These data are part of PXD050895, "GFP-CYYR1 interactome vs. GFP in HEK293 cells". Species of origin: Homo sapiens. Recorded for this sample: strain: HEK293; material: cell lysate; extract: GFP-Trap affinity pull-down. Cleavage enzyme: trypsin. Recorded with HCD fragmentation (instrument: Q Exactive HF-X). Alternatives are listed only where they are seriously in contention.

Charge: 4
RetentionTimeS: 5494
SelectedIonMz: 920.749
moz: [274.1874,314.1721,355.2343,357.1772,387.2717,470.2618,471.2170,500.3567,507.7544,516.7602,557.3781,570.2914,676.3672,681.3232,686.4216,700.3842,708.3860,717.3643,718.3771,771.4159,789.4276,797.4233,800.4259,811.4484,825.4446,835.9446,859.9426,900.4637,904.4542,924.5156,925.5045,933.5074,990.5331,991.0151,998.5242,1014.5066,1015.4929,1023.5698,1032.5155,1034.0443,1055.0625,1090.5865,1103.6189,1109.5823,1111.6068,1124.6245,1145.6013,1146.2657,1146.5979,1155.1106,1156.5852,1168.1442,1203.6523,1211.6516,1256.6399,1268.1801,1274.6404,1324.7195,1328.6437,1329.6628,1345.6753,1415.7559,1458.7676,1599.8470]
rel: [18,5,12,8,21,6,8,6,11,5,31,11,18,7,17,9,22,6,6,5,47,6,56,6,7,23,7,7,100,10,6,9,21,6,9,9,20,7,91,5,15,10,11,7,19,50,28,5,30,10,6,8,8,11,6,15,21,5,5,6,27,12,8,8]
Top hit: ILQDGGLQVVEKQNLSKEELIAELQDCEGLIVR
Certainty: firm
Runners-up: -
Intensity explained: 64% | Cleavages seen: 19 of 32 | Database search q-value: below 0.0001 | Protein match: D-3-phosphoglycerate dehydrogenase (PHGDH, O43175) | Residues: 22-54 | Protein's organism: Homo sapiens
Peak annotations:
- y2, 274.1874
- IAE internal, 314.1721
- b3, 355.2343
- LQD internal, 357.1772
- y3, 387.2717
- b4, 470.2618
- y4, 500.3567
- y9-18^2, 507.7544
- y9^2, 516.7602
- y5, 557.3781
- y6, 686.4216
- y7-18, 771.4159
- y7, 789.4276
- b8, 825.4446
- y8, 904.4542
- b9, 924.5156
- b18^2, 990.5331
- y9-18, 1014.5066
- y9-17, 1015.4929
- b10, 1023.5698
- y9, 1032.5155
- b19^2, 1055.0625
- b20^2, 1111.6068
- y10, 1145.6013
- y10 isotope, 1146.5979
- b21^2, 1168.1442
- b22^2, 1203.6523
- y11-18, 1256.6399
- b23^2, 1268.1801
- y11, 1274.6404
- b24^2, 1324.7195
- y12-17, 1328.6437
- y12, 1345.6753
- y13, 1458.7676